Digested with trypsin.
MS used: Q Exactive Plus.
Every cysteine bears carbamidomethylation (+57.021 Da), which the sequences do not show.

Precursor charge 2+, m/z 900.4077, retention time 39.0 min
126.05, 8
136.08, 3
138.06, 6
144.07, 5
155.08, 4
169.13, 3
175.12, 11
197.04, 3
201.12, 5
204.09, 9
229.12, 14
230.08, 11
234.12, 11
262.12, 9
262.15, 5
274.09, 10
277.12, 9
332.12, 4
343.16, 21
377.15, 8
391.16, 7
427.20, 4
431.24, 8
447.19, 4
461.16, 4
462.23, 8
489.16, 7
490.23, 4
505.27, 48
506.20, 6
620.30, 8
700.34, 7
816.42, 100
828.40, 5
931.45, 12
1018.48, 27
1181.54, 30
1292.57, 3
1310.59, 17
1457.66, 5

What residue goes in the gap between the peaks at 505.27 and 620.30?
The match is aspartate (D): gap 115.03, residue mass 115.03.

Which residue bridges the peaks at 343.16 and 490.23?
Measured gap 147.07 versus residue mass 147.07: a match to phenylalanine (F).

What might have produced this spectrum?
  IDNFEYSDPVDGSVSR (prob. 99%)

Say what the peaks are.
- y1, 175.12
- y2, 262.15
- y5, 505.27
- y6, 620.30
- y8, 816.42
- y9, 931.45
- y10, 1018.48
- y11, 1181.54
- y12, 1310.59
- y13, 1457.66
- b2, 229.12
- b3, 343.16
- b4, 490.23
- y12-H2O, 1292.57
- a2, 201.12
- a4, 462.23
- internal DN, 230.08
- internal NF-CO, 234.12
- internal NF, 262.12
- internal FE, 277.12
- internal DNF, 377.15
- internal NFE, 391.16
- imm Y, 136.08

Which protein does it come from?
Phosphoglucomutase 1 (PGM1, A0A8C0S5V3), residues 489 to 504 (shared; other genes: 1).